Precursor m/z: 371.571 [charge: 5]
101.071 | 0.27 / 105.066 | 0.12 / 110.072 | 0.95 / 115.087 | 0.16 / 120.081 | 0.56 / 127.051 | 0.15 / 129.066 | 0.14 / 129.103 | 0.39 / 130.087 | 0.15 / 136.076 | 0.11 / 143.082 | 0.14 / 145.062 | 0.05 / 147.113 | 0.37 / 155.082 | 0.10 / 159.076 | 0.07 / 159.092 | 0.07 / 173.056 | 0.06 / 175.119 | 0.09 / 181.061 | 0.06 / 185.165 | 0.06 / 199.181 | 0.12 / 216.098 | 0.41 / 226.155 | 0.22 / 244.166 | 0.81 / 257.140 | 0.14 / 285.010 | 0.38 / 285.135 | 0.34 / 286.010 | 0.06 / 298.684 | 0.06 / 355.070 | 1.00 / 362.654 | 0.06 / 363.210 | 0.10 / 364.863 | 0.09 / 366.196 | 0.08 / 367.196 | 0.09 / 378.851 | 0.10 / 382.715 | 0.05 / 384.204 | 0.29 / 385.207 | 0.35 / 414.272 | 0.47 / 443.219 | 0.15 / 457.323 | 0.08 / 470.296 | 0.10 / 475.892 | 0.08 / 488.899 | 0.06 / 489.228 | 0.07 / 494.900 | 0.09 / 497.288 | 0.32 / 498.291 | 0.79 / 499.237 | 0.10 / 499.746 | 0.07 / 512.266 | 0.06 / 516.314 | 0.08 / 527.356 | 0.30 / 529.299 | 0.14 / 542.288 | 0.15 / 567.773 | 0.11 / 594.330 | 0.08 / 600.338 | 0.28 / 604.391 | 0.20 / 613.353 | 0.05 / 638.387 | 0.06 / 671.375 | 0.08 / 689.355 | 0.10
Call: GAGDAGSGFHGGGHFVHMR (prob. 95%)
Mods: none
Chemical formula: C79H112N28O23S
Monoisotopic mass: 1852.8176 Da
Explained intensity: 27%
Bonds covered: 8 of 18
Order not shown by the fragments: G1-A2, G3-A5, S7-F9, H10-H14, H17-M18
Explained peaks:
101.071 | 0.27 "a2" / 105.066 | 0.12 "?" / 110.072 | 0.95 "immonium H" / 115.087 | 0.16 "?" / 120.081 | 0.56 "immonium F" / 127.051 | 0.15 "?" / 129.066 | 0.14 "b2" / 129.103 | 0.39 "?" / 130.087 | 0.15 "?" / 136.076 | 0.11 "?" / 143.082 | 0.14 "?" / 145.062 | 0.05 "?" / 147.113 | 0.37 "?" / 155.082 | 0.10 "?" / 159.076 | 0.07 "?" / 159.092 | 0.07 "?" / 173.056 | 0.06 "?" / 175.119 | 0.09 "y1" / 181.061 | 0.06 "?" / 185.165 | 0.06 "?" / 199.181 | 0.12 "?" / 216.098 | 0.41 "AGS internal" / 226.155 | 0.22 "?" / 244.166 | 0.81 "?" / 257.140 | 0.14 "?" / 285.010 | 0.38 "?" / 285.135 | 0.34 "?" / 286.010 | 0.06 "?" / 298.684 | 0.06 "?" / 355.070 | 1.00 "?" / 362.654 | 0.06 "?" / 363.210 | 0.10 "?" / 364.863 | 0.09 "?" / 366.196 | 0.08 "?" / 367.196 | 0.09 "?" / 378.851 | 0.10 "y10 3+" / 382.715 | 0.05 "?" / 384.204 | 0.29 "HFV internal" / 385.207 | 0.35 "?" / 414.272 | 0.47 "?" / 443.219 | 0.15 "y3" / 457.323 | 0.08 "?" / 470.296 | 0.10 "?" / 475.892 | 0.08 "y13 3+" / 488.899 | 0.06 "?" / 489.228 | 0.07 "?" / 494.900 | 0.09 "y14 3+" / 497.288 | 0.32 "?" / 498.291 | 0.79 "?" / 499.237 | 0.10 "?" / 499.746 | 0.07 "?" / 512.266 | 0.06 "?" / 516.314 | 0.08 "?" / 527.356 | 0.30 "?" / 529.299 | 0.14 "?" / 542.288 | 0.15 "y4" / 567.773 | 0.11 "y10 2+" / 594.330 | 0.08 "?" / 600.338 | 0.28 "?" / 604.391 | 0.20 "?" / 613.353 | 0.05 "?" / 638.387 | 0.06 "?" / 671.375 | 0.08 "?" / 689.355 | 0.10 "y5"

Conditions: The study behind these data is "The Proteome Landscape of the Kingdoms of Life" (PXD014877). Recorded for this sample: organism: Gallus gallus; fraction: high-pH fraction 7. Enzyme used for proteolysis: trypsin. Instrument and fragmentation method: Q Exactive, HCD.